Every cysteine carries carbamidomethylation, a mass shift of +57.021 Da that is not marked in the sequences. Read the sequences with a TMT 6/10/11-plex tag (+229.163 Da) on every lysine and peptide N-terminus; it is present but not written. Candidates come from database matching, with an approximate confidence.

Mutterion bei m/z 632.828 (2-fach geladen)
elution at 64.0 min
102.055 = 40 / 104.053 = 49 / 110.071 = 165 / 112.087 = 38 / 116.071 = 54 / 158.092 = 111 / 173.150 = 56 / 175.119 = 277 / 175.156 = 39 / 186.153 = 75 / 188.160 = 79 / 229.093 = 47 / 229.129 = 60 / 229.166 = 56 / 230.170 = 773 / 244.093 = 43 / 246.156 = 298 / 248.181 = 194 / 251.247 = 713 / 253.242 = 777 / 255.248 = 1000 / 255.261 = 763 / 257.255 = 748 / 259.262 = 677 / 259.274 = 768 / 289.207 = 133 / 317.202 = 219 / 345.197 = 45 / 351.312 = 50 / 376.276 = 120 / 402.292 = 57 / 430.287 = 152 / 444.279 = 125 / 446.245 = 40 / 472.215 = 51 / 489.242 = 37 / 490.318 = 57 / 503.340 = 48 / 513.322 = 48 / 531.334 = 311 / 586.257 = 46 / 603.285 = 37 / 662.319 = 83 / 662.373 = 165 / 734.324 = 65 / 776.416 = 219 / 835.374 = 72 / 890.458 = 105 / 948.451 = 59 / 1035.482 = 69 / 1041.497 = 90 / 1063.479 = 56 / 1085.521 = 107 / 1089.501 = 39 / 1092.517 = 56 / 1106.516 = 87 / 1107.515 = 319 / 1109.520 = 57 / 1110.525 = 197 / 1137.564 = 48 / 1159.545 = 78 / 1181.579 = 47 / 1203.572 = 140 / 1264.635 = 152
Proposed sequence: SLTMNNEAR
Match probability: 99%
Lower-ranked matches: -
PTMs: only the fixed ones
Theoretical neutral mass: 1263.6444 Da
Intensity explained: 29%
Cleavages seen: 8 of 8
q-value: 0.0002
From protein: ABC-type glutathione-S-conjugate transporter (MGAL_10B069087, A0A8B6BQI9)
Residues: 417-425
Neutral mass: 1263.641 Da
Order not shown by the fragments: none
Marked peaks: 102.06 = Imm-E | 104.05 = Imm-M | 112.09 = Imm-R-NH3 | 158.09 = y1-NH3 | 175.12 = y1 | 229.13 = y2-NH3 | 230.17 = tag ion | 246.16 = y2 | 289.21 = a1 | 317.20 = b1 | 402.29 = a2 | 430.29 = b2 | 472.22 = y4-NH3 | 489.24 = y4 | 503.34 = a3 | 513.32 = b3-H2O | 531.33 = b3 | 586.26 = y5-NH3 | 603.29 = y5 | 662.37 = b4 | 734.32 = y6 | 776.42 = b5 | 835.37 = y7 | 890.46 = b6 | 948.45 = y8

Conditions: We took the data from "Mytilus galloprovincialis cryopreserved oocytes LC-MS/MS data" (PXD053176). The sample was taken from Mytilus galloprovincialis. The protein sample was treated with trypsin for digestion. Spectrometer: LTQ Orbitrap Elite.